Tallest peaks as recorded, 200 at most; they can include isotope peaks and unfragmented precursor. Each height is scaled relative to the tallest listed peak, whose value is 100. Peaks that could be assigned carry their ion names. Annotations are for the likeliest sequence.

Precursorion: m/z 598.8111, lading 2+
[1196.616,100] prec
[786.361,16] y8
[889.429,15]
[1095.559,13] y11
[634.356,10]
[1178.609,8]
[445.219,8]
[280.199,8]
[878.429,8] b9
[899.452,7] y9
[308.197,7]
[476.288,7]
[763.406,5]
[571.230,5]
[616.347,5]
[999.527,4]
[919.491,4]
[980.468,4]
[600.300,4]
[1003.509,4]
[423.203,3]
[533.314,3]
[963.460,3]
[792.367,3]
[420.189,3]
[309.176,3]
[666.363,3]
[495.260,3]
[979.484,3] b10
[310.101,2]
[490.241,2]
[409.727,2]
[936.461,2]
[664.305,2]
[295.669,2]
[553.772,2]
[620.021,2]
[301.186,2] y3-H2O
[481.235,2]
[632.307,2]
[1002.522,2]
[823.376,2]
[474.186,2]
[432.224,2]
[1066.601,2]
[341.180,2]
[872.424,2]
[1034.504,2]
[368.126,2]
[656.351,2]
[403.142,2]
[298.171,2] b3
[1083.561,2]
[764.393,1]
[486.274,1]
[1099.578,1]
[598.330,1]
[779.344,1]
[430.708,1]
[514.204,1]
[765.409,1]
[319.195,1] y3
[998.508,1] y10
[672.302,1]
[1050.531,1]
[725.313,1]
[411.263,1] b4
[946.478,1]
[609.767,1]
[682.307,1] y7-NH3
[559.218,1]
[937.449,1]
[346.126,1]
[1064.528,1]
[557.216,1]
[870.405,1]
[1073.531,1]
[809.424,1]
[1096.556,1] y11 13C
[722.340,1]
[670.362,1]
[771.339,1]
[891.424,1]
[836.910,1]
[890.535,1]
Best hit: TPVLSAEASTAK, carrying a sodium ion in place of a proton (+21.982 Da) at an undetermined site
ID confidence: 90%
Taxon: Homo sapiens
Precursor neutral mass: 1195.608 Da

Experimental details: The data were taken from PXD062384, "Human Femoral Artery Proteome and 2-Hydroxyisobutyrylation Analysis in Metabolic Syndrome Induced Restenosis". The biological source of the sample is Homo sapiens. Peptides were produced with trypsin as the protease. Mass spectrometer used: timsTOF Pro. Fragment m/z values are singly charged equivalents where a charge could be assigned, and as recorded otherwise.